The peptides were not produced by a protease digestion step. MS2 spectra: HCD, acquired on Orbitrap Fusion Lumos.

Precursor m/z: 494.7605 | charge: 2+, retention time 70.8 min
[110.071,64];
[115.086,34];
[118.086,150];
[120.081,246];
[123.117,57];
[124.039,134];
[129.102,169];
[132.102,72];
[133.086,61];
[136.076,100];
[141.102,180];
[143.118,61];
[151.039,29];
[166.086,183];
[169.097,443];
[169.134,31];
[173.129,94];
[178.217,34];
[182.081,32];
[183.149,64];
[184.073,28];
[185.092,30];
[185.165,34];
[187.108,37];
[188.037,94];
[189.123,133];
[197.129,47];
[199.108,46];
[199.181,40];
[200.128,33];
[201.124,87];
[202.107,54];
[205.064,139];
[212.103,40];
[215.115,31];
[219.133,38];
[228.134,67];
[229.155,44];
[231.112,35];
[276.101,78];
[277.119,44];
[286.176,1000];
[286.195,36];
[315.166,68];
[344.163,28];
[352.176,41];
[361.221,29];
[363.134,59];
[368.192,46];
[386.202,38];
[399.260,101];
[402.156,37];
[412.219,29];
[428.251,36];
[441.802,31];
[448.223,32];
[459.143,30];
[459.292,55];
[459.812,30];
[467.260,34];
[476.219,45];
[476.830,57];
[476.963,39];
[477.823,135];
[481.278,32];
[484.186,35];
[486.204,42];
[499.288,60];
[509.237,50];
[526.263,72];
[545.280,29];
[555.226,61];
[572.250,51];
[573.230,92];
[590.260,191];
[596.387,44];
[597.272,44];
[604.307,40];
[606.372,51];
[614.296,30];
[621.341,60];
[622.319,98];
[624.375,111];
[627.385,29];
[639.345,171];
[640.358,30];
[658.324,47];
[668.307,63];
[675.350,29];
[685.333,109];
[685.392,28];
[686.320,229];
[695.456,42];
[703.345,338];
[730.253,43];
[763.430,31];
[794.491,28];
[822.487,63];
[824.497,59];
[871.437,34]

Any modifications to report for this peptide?
Yes, the peptide bears oxidation on M2.

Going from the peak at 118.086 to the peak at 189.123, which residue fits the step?
Gap of 71.037 observed, consistent with residue mass 71.037 for alanine (A).

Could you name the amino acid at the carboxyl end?
V, valine.

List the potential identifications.
1) GM(ox)ASLNLPAV, 0.99

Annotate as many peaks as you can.
mz,ion
118.086,y1
189.123,y2
205.064,b2
212.103,b3-CH4SO
276.101,b3
286.176,y3
315.166,int(SLN)
363.134,b4
386.202,int(ASLN)
399.260,y4
412.219,b5-CH4SO
428.251,int(SLNL)
448.223,a5
476.219,b5
526.263,b6-CH4SO
572.250,b6-H2O
573.230,b6-NH3
590.260,b6
639.345,b7-CH4SO
675.350,a7
685.333,b7-H2O
686.320,b7-NH3
703.345,b7
871.437,b9

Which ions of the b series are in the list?
b2, b3, b4, b5, b6, b7 and b9.

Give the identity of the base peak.
m/z 286.176 is assigned as y3, that is, the last 3 residues (PAV), charge 1+.